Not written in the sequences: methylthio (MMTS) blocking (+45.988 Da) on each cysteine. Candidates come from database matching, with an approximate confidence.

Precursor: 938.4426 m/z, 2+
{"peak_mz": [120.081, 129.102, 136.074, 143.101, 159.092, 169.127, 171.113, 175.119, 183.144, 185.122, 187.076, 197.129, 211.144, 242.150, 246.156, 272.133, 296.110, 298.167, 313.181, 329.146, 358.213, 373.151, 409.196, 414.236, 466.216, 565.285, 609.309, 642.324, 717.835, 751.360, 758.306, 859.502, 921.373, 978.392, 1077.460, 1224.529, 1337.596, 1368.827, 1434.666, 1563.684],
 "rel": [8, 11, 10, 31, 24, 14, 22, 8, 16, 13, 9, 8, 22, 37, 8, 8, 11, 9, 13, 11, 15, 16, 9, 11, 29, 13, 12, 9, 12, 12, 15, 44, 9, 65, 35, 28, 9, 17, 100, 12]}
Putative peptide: GIAAEPLFVGYCPHEAR
Estimated probability: 90%
Molecular formula: C84H126N22O23S2
Calculated mass: 1874.8808 Da
Intensity explained: 55%
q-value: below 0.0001
Precursor neutral mass: 1874.871 Da
Peaks accounted for:
120.081 Imm-F
136.074 Imm-Y
171.113 b2
175.119 y1
211.144 internal PL
242.150 b3
246.156 y2
358.213 internal PLF
609.309 y5
717.835 y12++
751.360 b14++
758.306 y6
921.373 y7
978.392 y8
1077.460 y9
1224.529 y10
1434.666 y12

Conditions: The sample was taken from Gallus gallus. Experimental condition: strain: specific-pathogen-free White Leghorn; material: spleen; time: 4 days post-infection. Digestion was done with trypsin. Spectra were acquired on Q Exactive.